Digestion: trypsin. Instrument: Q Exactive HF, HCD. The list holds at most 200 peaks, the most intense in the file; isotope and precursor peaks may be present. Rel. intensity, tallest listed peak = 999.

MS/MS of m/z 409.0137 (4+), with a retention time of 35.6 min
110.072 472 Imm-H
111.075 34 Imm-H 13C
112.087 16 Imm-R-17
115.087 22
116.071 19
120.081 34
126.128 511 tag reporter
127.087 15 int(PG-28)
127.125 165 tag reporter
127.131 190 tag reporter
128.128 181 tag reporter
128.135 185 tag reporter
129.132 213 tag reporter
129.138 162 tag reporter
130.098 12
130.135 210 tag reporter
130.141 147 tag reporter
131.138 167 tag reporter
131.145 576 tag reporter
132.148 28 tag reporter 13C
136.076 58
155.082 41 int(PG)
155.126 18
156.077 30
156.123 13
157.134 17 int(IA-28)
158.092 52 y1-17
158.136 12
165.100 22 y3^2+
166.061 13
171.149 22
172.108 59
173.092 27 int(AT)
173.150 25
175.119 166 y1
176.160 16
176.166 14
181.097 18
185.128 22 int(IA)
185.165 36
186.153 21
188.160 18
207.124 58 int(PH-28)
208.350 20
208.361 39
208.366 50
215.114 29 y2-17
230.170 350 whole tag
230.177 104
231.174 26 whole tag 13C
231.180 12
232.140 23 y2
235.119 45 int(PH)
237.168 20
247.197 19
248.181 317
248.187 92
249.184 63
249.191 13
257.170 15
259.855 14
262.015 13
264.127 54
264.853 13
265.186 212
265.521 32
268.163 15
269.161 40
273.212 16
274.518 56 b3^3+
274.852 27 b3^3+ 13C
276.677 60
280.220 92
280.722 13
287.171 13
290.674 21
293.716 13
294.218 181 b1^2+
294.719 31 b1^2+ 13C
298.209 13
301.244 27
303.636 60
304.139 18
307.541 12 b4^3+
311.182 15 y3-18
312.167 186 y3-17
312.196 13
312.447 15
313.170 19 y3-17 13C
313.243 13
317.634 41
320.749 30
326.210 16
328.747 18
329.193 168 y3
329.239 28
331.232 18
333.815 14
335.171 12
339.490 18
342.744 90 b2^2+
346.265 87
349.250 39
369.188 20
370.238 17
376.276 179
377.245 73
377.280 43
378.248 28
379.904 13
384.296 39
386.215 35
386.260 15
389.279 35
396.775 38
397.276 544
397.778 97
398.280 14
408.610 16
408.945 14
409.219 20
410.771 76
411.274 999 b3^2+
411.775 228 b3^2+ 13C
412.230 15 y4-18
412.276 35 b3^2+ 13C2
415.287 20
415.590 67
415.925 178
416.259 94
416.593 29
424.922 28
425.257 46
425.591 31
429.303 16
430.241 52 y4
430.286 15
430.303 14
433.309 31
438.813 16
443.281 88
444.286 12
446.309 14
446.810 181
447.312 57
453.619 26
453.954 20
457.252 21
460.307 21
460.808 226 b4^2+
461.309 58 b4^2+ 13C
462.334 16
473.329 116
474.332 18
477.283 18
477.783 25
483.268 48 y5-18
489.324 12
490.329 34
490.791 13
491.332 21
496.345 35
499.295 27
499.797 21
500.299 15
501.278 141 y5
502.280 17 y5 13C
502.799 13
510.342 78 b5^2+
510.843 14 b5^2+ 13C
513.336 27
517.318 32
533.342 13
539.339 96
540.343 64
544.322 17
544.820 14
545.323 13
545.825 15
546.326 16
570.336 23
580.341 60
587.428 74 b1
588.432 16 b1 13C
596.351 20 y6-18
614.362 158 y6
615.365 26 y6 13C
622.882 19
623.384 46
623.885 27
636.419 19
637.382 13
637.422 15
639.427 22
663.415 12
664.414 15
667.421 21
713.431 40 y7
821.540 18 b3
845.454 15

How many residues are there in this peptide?
A total of 11 residues.

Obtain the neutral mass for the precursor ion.
1632.026 Da. Working: subtract the proton mass 1.00728 from the m/z, then multiply by 4.

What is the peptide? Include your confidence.
[+229.1629]-K[+229.1629]PHVVIATPGR
How sure: very high, 99%
Not ruled out: none in contention

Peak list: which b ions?
b1, b2, b3, b4 and b5.